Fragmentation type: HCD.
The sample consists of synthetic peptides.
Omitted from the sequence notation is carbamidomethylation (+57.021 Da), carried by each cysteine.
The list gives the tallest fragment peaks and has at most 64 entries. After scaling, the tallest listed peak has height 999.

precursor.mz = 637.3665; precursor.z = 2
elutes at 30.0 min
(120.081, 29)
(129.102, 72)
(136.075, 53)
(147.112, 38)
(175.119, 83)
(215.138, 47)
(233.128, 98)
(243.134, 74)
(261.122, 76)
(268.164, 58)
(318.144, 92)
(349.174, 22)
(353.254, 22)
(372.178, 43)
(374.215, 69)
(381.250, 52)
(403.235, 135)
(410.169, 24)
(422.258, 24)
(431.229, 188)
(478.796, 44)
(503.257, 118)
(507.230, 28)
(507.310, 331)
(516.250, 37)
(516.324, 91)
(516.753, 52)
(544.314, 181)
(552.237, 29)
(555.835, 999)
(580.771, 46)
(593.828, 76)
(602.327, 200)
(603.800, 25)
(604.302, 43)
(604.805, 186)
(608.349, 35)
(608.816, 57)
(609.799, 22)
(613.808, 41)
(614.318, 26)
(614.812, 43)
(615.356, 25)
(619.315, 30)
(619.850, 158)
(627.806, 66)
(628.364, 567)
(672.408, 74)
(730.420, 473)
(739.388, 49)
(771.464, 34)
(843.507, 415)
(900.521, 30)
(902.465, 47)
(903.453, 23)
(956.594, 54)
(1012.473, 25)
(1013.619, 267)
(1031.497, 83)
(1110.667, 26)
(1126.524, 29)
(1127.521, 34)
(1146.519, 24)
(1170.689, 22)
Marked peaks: y1 +R 175.12, y3 +QA 374.22, y4 +E 503.26, y5 +V 602.33, y6 +K 730.42, y7 +I 843.51, y7 2+ 422.26, y8 +L 956.59, y8 2+ 478.80, y9 +G 1013.62, y9 2+ 507.31, y10 +P 1110.67, y10 2+ 555.84, b2 +YP 261.12, b3 +G 318.14, b4 +L 431.23, b5 +I 544.31, b6 +K 672.41, b8 +VE 900.52, a2 233.13, a4 403.24, parent-H2O 2+ 628.36, internal PGL 268.16, internal PGLI 381.25, immonium Y 136.08
Leading candidate: YPGLIKVEQAR
Estimated probability: 0.99
PTMs: none | Chemical formula: C58H96N16O16 | Calculated monoisotopic mass: 1272.7190 Da | Backbone bonds with an ion: 9 of 10
Probable second peptide in the scan: LEEYMARFSK, charge 2, m/z 637.32; its peaks: y1 147.11, b2 243.13, b3 372.18, y5 608.35, y6 739.39, y8 1031.50, b9 1127.52